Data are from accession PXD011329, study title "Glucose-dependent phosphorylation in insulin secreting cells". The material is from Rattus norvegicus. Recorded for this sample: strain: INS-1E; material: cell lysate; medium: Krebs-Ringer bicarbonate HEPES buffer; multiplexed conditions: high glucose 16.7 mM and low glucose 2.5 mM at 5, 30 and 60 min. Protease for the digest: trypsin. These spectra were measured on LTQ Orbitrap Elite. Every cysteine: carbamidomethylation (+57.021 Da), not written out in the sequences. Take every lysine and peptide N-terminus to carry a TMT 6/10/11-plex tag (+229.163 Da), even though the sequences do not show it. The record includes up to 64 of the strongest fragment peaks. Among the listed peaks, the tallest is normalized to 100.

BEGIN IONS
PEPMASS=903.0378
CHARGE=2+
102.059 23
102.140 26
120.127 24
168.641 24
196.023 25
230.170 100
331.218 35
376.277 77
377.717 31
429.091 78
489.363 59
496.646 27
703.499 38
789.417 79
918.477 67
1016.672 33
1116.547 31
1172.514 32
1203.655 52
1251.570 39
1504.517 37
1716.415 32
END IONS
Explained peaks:
376.277: y1 +K
489.363: y2 +L
703.499: y4 +TI
1016.672: y7 +EIA
331.218: b1 +T
789.417: b5
918.477: b6 +E
1203.655: b9 +IAT
230.170: intact tag
Potential peptides: {"TLTEDEIATILK": "99%"}
Mods: only the fixed ones
Chemical formula: C75[13C]8H143N15[15N]2O26
Explained intensity: 56%
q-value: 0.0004
Observed mass: 1804.061 Da